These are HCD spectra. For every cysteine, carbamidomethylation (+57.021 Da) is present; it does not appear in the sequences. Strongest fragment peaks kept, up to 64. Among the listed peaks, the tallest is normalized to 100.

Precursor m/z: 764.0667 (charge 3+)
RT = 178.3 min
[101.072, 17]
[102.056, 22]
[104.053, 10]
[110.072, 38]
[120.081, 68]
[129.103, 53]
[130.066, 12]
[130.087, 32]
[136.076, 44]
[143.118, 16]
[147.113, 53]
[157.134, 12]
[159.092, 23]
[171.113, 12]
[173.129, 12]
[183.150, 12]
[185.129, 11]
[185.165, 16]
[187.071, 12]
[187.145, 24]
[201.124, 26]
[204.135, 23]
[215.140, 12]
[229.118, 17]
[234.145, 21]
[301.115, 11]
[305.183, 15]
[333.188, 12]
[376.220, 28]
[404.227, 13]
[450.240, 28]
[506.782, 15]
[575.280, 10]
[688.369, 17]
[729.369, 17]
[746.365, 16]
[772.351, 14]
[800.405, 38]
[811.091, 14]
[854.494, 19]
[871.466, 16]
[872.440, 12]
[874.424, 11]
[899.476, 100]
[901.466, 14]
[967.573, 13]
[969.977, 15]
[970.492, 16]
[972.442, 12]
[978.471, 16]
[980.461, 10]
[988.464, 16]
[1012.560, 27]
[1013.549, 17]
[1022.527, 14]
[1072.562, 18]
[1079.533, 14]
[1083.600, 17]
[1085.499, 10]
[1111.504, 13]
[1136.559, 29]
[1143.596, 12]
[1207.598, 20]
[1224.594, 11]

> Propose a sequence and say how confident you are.
TVRWADAVIAAGGDGTM[Oxidation]LLAASK (0.99)

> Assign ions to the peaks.
147.113: y1
234.145: y2
305.183: y3
376.220: y4
1022.527: y10
1079.533: y11
1136.559: y12
1207.598: y13
201.124: b2
729.369: b6
800.405: b7
899.476: b8
450.240: b8(2+)
1012.560: b9
506.782: b9(2+)
1083.600: b10
129.103: y1-H2O
130.087: y1-NH3
1072.562: y12-CH4SO
1143.596: y13-CH4SO
173.129: a2
143.118: internal AV-CO
157.134: internal IA-CO
171.113: internal AV
185.129: internal IA
187.071: internal AD
301.115: internal AGGD
104.053: imm M
159.092: imm W

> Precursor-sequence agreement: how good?
theoretical_mz=764.0668; error=-0.2 ppm.